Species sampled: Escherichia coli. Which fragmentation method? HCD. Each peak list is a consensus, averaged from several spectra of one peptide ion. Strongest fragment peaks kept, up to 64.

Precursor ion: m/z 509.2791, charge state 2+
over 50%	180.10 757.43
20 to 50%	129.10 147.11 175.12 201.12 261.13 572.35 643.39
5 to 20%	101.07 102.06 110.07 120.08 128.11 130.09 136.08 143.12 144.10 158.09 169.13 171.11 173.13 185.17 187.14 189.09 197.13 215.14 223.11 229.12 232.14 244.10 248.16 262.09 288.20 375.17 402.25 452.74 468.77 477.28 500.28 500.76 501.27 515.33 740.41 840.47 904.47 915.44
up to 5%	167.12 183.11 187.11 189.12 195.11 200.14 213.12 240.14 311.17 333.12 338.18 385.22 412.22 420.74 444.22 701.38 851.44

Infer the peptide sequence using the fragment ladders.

Since the precursor at m/z 509.2791 has charge 2+, its neutral mass is 1016.544 Da.

y ladder, starting at 19.018 for water plus a proton, read from the C-terminus:
y1 175.12: +156.10 = R
y2 288.20: +113.08 = L/I
y3 402.25: +114.05 = N
y4 515.33: +113.08 = L/I
y5 572.35: +57.02 = G
y6 643.39: +71.04 = A
y7 757.43: +114.04 = N
y8 904.47: +147.04 = M(+15.99)
Last y -> MH+ (whole peptide): 113.08 = L/I

b ladder from the N-terminus, baseline proton = 1.007:
b2 261.13: +260.12 = possibly L/I + M(+15.99), or P + Y
b3 375.17: +114.04 = N

The match is LM[+15.9949]NAGINIR (calculated mass 1016.544 Da). Telling L from I takes more than these masses.

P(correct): 0.99
Assigned peaks: y1-NH3 158.09, y1 175.12, b2-CH4SO 197.13, b2 261.13, y2 288.20, b3-CH4SO 311.17, int(M[+15.9949]NA) 333.12, b3 375.17, y3-NH3 385.22, y3 402.25, y8-CH4SO^2+ 420.74, y8-NH3^2+ 444.22, y8^2+ 452.74, prec-CH4SO^2+ 477.28, y4 515.33, y5 572.35, y6 643.39, y7-NH3 740.41, y7 757.43, y8-CH4SO 840.47, y8 904.47